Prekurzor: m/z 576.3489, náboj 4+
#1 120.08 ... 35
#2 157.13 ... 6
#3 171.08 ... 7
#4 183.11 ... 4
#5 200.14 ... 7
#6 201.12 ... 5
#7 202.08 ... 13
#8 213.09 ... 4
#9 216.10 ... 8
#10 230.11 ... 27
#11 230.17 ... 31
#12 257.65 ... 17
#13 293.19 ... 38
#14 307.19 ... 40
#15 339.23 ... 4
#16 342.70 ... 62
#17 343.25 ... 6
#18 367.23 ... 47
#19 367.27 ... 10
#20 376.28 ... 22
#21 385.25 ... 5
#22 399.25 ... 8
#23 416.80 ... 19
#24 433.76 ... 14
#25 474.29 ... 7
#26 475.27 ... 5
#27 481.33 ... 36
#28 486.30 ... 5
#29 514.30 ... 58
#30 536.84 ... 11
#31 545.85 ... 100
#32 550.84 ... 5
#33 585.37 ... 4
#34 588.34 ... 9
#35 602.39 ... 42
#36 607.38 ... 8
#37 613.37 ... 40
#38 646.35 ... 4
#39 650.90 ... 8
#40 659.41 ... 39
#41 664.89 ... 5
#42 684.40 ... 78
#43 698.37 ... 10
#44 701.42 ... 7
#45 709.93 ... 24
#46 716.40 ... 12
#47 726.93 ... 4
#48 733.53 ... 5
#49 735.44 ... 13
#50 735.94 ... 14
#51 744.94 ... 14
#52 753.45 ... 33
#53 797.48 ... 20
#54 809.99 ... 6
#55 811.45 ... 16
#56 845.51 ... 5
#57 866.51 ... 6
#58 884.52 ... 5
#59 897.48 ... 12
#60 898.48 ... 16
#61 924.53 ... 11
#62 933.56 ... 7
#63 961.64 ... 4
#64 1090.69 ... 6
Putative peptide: (tmt)-HFVALSTNIEEVK(tmt)K(tmt)
P(correct): 99%
PTMs: a TMT 6/10/11-plex tag on the N-terminus, a TMT 6/10/11-plex tag on K13 and a TMT 6/10/11-plex tag on K14 | Monoisotopic mass: 2301.3665 Da | Precursor mass error: -0.0 ppm | Bonds covered: 13 of 13 | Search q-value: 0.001 | Source protein: Glucose-6-phosphate isomerase (pgi, A0AAD1DVF8) | Position in protein: 237-250 | Neutral mass: 2301.366 Da
Peak annotations: immonium F (120.08); internal LS-H2O (183.11); internal LS (201.12); internal TN (216.10); cleaved tag (230.17); b2^2 (257.65); b3^2 (307.19); a1 (339.23); b4^2 (342.70); b1 (367.23); y2^2 (367.27); y1 (376.28); b5^2 (399.25); y3^2 (416.80); b6-H2O^2 (433.76); y4^2 (481.33); a2 (486.30); b2 (514.30); y5-H2O^2 (536.84); y5^2 (545.85); a3 (585.37); y6^2 (602.39); b3 (613.37); y7-NH3^2 (650.90); y7^2 (659.41); b4 (684.40); y8-NH3^2 (701.42); y8^2 (709.93); y2 (733.53); y9-NH3^2 (744.94); y9^2 (753.45); b5 (797.48); y10^2 (809.99); y11^2 (845.51); b6-H2O (866.51); b6 (884.52); y4 (961.64); y5 (1090.69)

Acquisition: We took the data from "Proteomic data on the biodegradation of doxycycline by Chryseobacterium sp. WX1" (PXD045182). Sample from Chryseobacterium sp. P567. Sample details: strain: WX1; material: cells; time: 24 h; medium: doxycycline degradation medium. enzyme=trypsin. Instrument: Orbitrap Exploris 480; fragmentation: HCD.